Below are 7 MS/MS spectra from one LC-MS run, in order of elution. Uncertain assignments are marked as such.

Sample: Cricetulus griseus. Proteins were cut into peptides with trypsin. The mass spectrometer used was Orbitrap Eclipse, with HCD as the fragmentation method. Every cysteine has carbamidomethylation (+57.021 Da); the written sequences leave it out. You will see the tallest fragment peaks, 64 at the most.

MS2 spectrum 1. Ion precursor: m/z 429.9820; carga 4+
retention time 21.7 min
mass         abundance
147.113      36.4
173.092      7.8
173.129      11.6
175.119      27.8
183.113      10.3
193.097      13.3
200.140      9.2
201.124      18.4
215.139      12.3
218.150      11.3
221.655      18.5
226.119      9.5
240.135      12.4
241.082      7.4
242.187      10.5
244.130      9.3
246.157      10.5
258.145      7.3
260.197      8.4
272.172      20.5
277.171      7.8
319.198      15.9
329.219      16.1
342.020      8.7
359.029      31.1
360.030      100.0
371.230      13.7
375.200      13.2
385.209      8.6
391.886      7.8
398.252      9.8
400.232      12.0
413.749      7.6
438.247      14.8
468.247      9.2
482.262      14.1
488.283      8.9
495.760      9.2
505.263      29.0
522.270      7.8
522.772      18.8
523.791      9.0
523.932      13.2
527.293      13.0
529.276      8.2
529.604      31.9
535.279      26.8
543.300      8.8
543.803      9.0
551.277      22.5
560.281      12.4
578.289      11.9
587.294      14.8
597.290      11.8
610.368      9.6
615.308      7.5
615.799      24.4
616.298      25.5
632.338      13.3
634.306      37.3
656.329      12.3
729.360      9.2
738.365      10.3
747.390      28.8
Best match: IKEVQEDKLEGETAK
Reliability: 0.99
Formula: C73H125N19O28
Order not fixed by the main ion series: V4-Q5, G11-E12
Annotated peaks:
| m/z | ion |
|---|---|
| 147.113 | y1 |
| 218.150 | y2 |
| 319.198 | y3 |
| 505.263 | y5 |
| 634.306 | y6 |
| 747.390 | y7 |
| 438.247 | y8(2+) |
| 495.760 | y9(2+) |
| 560.281 | y10(2+) |
| 738.365 | y13(2+) |
| 535.279 | y14(3+) |
| 242.187 | b2 |
| 371.230 | b3 |
| 200.140 | y2-18 |
| 201.124 | y2-17 |
| 244.130 | y5-18(2+) |
| 616.298 | y6-18 |
| 551.277 | y10-18(2+) |
| 615.308 | y11-18(2+) |
| 615.799 | y11-17(2+) |
| 729.360 | y13-18(2+) |

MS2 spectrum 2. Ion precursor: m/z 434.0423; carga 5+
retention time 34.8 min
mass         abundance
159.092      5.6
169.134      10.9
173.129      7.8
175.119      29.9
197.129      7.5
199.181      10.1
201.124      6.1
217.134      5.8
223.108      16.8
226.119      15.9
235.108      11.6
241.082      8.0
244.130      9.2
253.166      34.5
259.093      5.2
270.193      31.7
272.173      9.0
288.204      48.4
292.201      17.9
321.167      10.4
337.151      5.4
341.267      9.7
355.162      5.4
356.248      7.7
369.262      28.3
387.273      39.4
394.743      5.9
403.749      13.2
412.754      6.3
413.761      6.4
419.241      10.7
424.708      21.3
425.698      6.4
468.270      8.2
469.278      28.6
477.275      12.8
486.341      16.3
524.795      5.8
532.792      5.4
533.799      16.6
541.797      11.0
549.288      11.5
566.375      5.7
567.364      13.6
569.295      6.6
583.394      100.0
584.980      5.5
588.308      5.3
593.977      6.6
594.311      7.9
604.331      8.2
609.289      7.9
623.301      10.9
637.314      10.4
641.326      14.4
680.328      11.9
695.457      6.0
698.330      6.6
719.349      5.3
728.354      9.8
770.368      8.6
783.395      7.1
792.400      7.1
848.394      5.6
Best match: IRVPTKEEEEEDKPVVIR
Reliability: 0.99
Formula: C94H160N26O32
Order not fixed by the main ion series: I1-R2, P4-T5
Annotated peaks:
| m/z | ion |
|---|---|
| 175.119 | y1 |
| 288.204 | y2 |
| 387.273 | y3 |
| 486.341 | y4 |
| 583.394 | y5 |
| 292.201 | y5(2+) |
| 356.248 | y6(2+) |
| 413.761 | y7(2+) |
| 270.193 | b2 |
| 369.262 | b3 |
| 567.364 | b5 |
| 695.457 | b6 |
| 412.754 | b7(2+) |
| 477.275 | b8(2+) |
| 541.797 | b9(2+) |
| 728.354 | b12(2+) |
| 792.400 | b13(2+) |
| 593.977 | b15(3+) |
| 469.278 | y8-18(2+) |
| 533.799 | y9-18(2+) |
| 253.166 | b2-17 |
| 403.749 | b7-18(2+) |
| 468.270 | b8-18(2+) |
| 532.792 | b9-18(2+) |
| 719.349 | b12-18(2+) |
| 783.395 | b13-18(2+) |
| 341.267 | a3 |
| 169.134 | int(VP-28) |
| 197.129 | int(VP) |
| 241.082 | int(EE-18) |
| 244.130 | int(DK) |
| 259.093 | int(EE) |
| 594.311 | b15(3+) 13C |

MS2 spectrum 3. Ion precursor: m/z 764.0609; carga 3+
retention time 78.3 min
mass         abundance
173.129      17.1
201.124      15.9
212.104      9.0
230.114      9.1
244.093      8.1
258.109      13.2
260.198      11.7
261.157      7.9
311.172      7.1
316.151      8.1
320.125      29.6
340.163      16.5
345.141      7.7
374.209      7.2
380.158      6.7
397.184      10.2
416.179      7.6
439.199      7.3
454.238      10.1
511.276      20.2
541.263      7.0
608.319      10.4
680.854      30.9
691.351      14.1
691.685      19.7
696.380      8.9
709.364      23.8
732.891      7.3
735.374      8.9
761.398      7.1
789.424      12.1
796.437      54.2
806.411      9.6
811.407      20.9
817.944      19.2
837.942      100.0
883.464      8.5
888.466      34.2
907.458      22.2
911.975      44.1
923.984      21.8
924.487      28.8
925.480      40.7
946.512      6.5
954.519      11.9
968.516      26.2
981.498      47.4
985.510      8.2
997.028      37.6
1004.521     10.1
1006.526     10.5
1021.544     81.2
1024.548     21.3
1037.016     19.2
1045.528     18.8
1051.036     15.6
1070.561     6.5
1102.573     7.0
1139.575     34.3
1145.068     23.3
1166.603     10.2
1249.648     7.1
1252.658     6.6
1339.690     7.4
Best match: VTQDATPGSALDKVTASLCDLK
Reliability: 0.99
Formula: C96H164N26O36S
Order not fixed by the main ion series: V1-T2, P7-L11, D12-K13, S17-D20, L21-K22
Annotated peaks:
| m/z | ion |
|---|---|
| 260.198 | y2 |
| 735.374 | y6 |
| 806.411 | y7 |
| 907.458 | y8 |
| 1006.526 | y9 |
| 1249.648 | y11 |
| 837.942 | y16(2+) |
| 888.466 | y17(2+) |
| 923.984 | y18(2+) |
| 981.498 | y19(2+) |
| 1045.528 | y20(2+) |
| 201.124 | b2 |
| 1037.016 | y20-17(2+) |
| 311.172 | b3-18 |
| 173.129 | a2 |
| 345.141 | int(TQD) |
| 416.179 | int(TQDA) |
| 541.263 | int(PGSALD) |
Probable second peptide in the scan: GDFFPPERPQQLPHGLGGIGMGLGPGGQPIDANHLNK/5 at m/z 764.59, with y2 261.157, b3 320.125, y6 696.380, y7 811.407, y8 924.487, y9 1021.544

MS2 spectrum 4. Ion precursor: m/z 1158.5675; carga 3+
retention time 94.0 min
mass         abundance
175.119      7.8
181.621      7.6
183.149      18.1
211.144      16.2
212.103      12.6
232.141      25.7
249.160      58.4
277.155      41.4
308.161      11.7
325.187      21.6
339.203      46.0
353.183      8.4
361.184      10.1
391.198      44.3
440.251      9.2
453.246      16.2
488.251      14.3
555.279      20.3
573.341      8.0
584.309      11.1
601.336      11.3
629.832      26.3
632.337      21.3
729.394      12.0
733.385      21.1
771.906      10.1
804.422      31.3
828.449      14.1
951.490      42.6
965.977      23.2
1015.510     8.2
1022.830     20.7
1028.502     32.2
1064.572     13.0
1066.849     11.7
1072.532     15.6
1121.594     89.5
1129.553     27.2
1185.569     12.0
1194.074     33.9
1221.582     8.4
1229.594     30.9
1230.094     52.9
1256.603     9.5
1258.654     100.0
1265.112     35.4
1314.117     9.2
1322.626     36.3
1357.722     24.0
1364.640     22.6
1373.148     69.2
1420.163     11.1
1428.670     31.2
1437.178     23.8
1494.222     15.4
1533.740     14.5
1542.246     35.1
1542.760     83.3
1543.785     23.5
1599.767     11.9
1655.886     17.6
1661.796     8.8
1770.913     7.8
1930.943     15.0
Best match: YLNPLQTDAAENNVCDINAVHGLFATGTIEGR
Reliability: 0.99
Formula: C149H233N43O51S
Order not fixed by the main ion series: Y1-L2, N18-A19, G27-I29
Annotated peaks:
| m/z | ion |
|---|---|
| 175.119 | y1 |
| 232.141 | y2 |
| 361.184 | y3 |
| 632.337 | y6 |
| 733.385 | y7 |
| 804.422 | y8 |
| 951.490 | y9 |
| 1064.572 | y10 |
| 1121.594 | y11 |
| 1258.654 | y12 |
| 629.832 | y12(2+) |
| 1357.722 | y13 |
| 771.906 | y15(2+) |
| 1655.886 | y16 |
| 828.449 | y16(2+) |
| 1770.913 | y17 |
| 1930.943 | y18 |
| 965.977 | y18(2+) |
| 1015.510 | y19(2+) |
| 1072.532 | y20(2+) |
| 1129.553 | y21(2+) |
| 1194.074 | y22(2+) |
| 1229.594 | y23(2+) |
| 1265.112 | y24(2+) |
| 1322.626 | y25(2+) |
| 1373.148 | y26(2+) |
| 1437.178 | y27(2+) |
| 1542.246 | y29(2+) |
| 1028.502 | y29(3+) |
| 277.155 | b2 |
| 391.198 | b3 |
| 488.251 | b4 |
| 601.336 | b5 |
| 729.394 | b6 |
| 308.161 | y6-17(2+) |
| 1185.569 | y22-17(2+) |
| 1256.603 | y24-17(2+) |
| 1314.117 | y25-17(2+) |
| 1364.640 | y26-17(2+) |
| 1428.670 | y27-17(2+) |
| 1533.740 | y29-17(2+) |
| 584.309 | b5-17 |
| 249.160 | a2 |
| 573.341 | a5 |
| 183.149 | int(PL-28) |
| 211.144 | int(PL) |
| 212.103 | int(NP) |
| 325.187 | int(LNP) |
| 339.203 | int(PLQ) |
| 440.251 | int(PLQT) |
| 453.246 | int(NPLQ) |
| 555.279 | int(PLQTD) |
| 1230.094 | y23(2+) 13C |
| 1542.760 | y29(2+) 13C |

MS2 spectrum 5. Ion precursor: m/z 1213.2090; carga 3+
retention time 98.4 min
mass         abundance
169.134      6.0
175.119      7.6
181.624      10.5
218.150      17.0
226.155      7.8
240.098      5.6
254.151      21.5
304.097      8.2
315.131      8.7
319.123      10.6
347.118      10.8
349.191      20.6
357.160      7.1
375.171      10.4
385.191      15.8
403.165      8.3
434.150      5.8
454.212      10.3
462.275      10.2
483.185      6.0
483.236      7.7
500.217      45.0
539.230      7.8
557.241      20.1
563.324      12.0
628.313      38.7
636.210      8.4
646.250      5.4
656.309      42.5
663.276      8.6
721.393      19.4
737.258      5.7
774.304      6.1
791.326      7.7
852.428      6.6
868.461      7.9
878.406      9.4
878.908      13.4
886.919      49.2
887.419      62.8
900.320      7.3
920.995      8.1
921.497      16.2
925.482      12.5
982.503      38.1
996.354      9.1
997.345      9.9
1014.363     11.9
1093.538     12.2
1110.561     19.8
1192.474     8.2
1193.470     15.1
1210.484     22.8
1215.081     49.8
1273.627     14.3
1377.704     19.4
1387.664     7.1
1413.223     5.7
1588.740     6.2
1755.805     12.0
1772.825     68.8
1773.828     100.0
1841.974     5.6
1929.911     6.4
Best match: CWSSDTYNPVPGVMDGVPSSNNYQGGFGTTLMAK
Reliability: 0.99
Formula: C157H233N41O53S3
Order not fixed by the main ion series: C1-W2, S4-D5, P9-V10, P11-V17, P18-S19, S20-N21, G28-T29, A33-K34
Annotated peaks:
| m/z | ion |
|---|---|
| 218.150 | y2 |
| 349.191 | y3 |
| 462.275 | y4 |
| 563.324 | y5 |
| 721.393 | y7 |
| 868.461 | y8 |
| 925.482 | y9 |
| 982.503 | y10 |
| 1110.561 | y11 |
| 1273.627 | y12 |
| 1387.664 | y13 |
| 1588.740 | y15 |
| 1772.825 | y17 |
| 886.919 | y17(2+) |
| 347.118 | b2 |
| 434.150 | b3 |
| 636.210 | b5 |
| 737.258 | b6 |
| 900.320 | b7 |
| 1014.363 | b8 |
| 1210.484 | b10 |
| 1093.538 | y11-17 |
| 628.313 | y12-18(2+) |
| 1755.805 | y17-17 |
| 878.406 | y17-17(2+) |
| 996.354 | b8-18 |
| 997.345 | b8-17 |
| 1192.474 | b10-18 |
| 319.123 | a2 |
| 254.151 | int(VPG) |
| 304.097 | int(MDG) |
| 385.191 | int(PGVM) |
| 403.165 | int(GVMD) |
| 500.217 | int(PGVMD) |
| 557.241 | int(PGVMDG) |
| 663.276 | int(PSSNNY) |
| 878.908 | y17-17(2+) 13C |
| 887.419 | y17(2+) 13C |
| 1773.828 | y17 13C |

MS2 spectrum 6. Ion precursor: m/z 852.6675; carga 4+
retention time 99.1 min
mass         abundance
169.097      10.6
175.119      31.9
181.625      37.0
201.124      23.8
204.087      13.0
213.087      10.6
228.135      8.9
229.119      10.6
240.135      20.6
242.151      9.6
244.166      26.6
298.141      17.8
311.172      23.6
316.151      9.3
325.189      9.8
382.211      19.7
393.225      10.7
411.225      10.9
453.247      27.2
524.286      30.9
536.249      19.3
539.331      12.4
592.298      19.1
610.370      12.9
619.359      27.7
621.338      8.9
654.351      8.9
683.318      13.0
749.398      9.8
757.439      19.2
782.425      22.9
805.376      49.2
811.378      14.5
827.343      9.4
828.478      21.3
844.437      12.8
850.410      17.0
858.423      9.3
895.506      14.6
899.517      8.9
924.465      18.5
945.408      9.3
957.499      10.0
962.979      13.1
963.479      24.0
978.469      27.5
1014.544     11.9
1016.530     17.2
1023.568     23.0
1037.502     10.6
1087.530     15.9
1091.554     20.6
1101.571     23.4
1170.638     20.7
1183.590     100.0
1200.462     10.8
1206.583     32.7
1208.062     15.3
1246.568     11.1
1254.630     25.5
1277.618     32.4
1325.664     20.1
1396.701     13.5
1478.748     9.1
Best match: IQDVGLM(+15.99)PMGGMMPGAVPAAAAAAPEVAEGEDIPK
Reliability: 0.35
Not ruled out: IQDVGLMPM(+15.99)GGMMPGAVPAAAAAAPEVAEGEDIPK, 0.25; IQDVGLMPMGGM(+15.99)MPGAVPAAAAAAPEVAEGEDIPK, 0.25
Localization is not certain.
Annotated peaks (first sequence):
| m/z | ion |
|---|---|
| 244.166 | y2 |
| 858.423 | y8 |
| 957.499 | y9 |
| 1183.590 | y11 |
| 592.298 | y11(2+) |
| 1254.630 | y12 |
| 1325.664 | y13 |
| 1396.701 | y14 |
| 242.151 | b2 |
| 1246.568 | b12 |
| 228.135 | int(GAV) |
| 240.135 | int(PAA) |
| 298.141 | int(APE) |
| 311.172 | int(PAAA) |
| 325.189 | int(PGAV) |
| 382.211 | int(PAAAA) |
| 453.247 | int(PAAAAA) |

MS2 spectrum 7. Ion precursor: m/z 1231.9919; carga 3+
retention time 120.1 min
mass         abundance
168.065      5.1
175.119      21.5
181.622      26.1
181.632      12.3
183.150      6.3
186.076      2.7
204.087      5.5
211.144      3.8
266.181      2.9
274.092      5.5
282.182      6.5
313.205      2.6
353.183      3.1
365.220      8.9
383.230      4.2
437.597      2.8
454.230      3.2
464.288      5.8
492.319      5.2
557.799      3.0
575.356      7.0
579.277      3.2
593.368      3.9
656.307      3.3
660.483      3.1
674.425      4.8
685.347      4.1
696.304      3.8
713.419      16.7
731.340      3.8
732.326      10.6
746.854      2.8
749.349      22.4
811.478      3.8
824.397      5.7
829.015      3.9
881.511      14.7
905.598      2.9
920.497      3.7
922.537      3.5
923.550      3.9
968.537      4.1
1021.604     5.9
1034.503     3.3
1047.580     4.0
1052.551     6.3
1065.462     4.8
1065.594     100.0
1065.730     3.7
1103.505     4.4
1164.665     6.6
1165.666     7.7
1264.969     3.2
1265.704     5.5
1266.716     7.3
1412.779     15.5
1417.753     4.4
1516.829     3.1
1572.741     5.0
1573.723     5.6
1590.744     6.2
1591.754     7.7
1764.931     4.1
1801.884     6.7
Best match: TSSLM(+15.99)NVPSTSPWSVPLPLATVFTVPSPAPEVQLK
Reliability: 0.90
Formula: C169H269N39O51S
Order not fixed by the main ion series: T1-V7, P8-V15, P16-V22, P28-A29, P30-K35
Annotated peaks:
| m/z | ion |
|---|---|
| 713.419 | y6 |
| 881.511 | y8 |
| 968.537 | y9 |
| 1065.594 | y10 |
| 1164.665 | y11 |
| 1265.704 | y12 |
| 1412.779 | y13 |
| 749.349 | b7 |
| 1590.744 | b15 |
| 1047.580 | y10-18 |
| 685.347 | b7-64 |
| 731.340 | b7-18 |
| 732.326 | b7-17 |
| 1103.505 | b11-18 |
| 1572.741 | b15-18 |
| 1573.723 | b15-17 |
| 183.150 | int(PL-28) |
| 211.144 | int(PL) |
| 282.182 | int(PLA) |
| 353.183 | int(PSPA) |
| 383.230 | int(PLAT) |
| 454.230 | int(PEVQ) |
| 492.319 | int(PLPLA) |
| 579.277 | int(PSPAPE) |
| 593.368 | int(PLPLAT) |
| 656.307 | int(PSTSPW) |
| 1165.666 | y11 13C |
| 1266.716 | y12 13C |
| 1591.754 | b15 13C |